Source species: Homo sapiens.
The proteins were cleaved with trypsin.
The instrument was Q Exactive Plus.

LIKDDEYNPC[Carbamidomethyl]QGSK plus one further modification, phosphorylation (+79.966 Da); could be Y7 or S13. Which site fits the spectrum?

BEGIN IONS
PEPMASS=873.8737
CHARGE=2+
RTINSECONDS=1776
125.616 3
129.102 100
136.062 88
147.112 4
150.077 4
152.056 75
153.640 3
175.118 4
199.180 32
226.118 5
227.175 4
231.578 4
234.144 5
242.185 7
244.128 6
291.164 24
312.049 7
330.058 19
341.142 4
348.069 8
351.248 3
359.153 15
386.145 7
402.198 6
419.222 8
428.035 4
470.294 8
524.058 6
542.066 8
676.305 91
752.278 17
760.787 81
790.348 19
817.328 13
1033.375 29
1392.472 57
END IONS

The site is Y7: LIKDDEY[Phospho]NPC[Carbamidomethyl]QGSK. The ion evidence from y_3 at 291.164, y_6 at 676.305 and y_7 at 790.348 matches a modified Y7 and not a modification on S13.

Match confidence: 99%
Marked peaks:
m/z 129.102: y_1-H2O
m/z 147.112: y_1
m/z 199.180: a_2
m/z 227.175: b_2
m/z 234.144: y_2
m/z 242.185: internal-IK
m/z 244.128: internal-KD
m/z 291.164: y_3
m/z 359.153: internal-KDD
m/z 386.145: internal-PC[Carbamidomethyl]Q
m/z 402.198: y_4-NH3
m/z 419.222: y_4
m/z 470.294: b_4
m/z 676.305: y_6
m/z 752.278: y_12-NH3++
m/z 760.787: y_12++
m/z 790.348: y_7
m/z 817.328: y_13++
m/z 1033.375: y_8
m/z 1392.472: y_11